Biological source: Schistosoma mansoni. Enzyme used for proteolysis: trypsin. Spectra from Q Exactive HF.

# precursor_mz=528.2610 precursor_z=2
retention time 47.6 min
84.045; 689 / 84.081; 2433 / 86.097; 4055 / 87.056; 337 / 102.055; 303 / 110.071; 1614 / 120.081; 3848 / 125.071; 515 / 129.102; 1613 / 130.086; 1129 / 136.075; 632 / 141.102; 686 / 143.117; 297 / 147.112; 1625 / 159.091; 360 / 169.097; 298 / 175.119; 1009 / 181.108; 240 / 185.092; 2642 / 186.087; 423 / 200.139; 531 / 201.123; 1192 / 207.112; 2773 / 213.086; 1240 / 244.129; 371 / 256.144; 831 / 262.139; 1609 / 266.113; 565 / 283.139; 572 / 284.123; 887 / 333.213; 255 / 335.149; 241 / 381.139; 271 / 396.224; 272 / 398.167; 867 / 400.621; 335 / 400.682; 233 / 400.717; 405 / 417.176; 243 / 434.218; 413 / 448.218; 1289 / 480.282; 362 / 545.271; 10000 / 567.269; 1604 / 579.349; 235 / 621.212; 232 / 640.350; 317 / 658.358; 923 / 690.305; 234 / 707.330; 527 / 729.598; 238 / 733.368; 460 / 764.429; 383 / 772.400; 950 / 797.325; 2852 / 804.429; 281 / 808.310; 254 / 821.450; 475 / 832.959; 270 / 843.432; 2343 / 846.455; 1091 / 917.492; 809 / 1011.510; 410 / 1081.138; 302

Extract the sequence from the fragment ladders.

Precursor: m/z 528.2610; charge: 2+; neutral mass: 1054.507 Da.

Reading from the C-terminal end, the y series starts at water plus a proton (19.018):
y1 147.112: +128.094 = K
y2 262.139: +115.027 = D
y3 448.218: +186.079 = W
y4 545.271: +97.053 = P
y5 658.358: +113.087 = L/I
y6 772.400: +114.042 = N
y7 843.432: +71.032 = A
Delta (MH+ - last y): 212.08 = possibly D + P

We read the b series from the N-terminus, starting from a proton (1.007):
b2 213.086: +212.079 = possibly D + P
b3 284.123: +71.037 = A
b4 398.167: +114.044 = N

Together the steps give [212.079 Da]ANLPWDK, with each open stretch written as its mass. L stands for leucine or isoleucine, which have the same mass.

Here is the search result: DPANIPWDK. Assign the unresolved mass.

212.079 = DP (calculated 212.080)
Total: 1054.508 Da calculated, 1054.507 Da from the precursor.

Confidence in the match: 99%
Peak labels: 545.271 y4, 86.097 imm. L/I, 185.092 a2, 84.081 imm. K-NH3, 843.432 y7, 147.112 y1, 129.102 y1-H2O, 262.139 y2, 448.218 y3, 213.086 b2, 130.086 y1-NH3, 772.400 y6, 658.358 y5, 284.123 b3, 398.167 b4, 141.102 PA-CO internal, 283.139 PAN internal, 266.113 b3-H2O, 186.087 AN internal, 244.129 y2-H2O, 159.091 imm. W, 87.056 imm. N, 640.350 y5-H2O, 169.097 PA internal, 396.224 PANI internal, 381.139 b4-NH3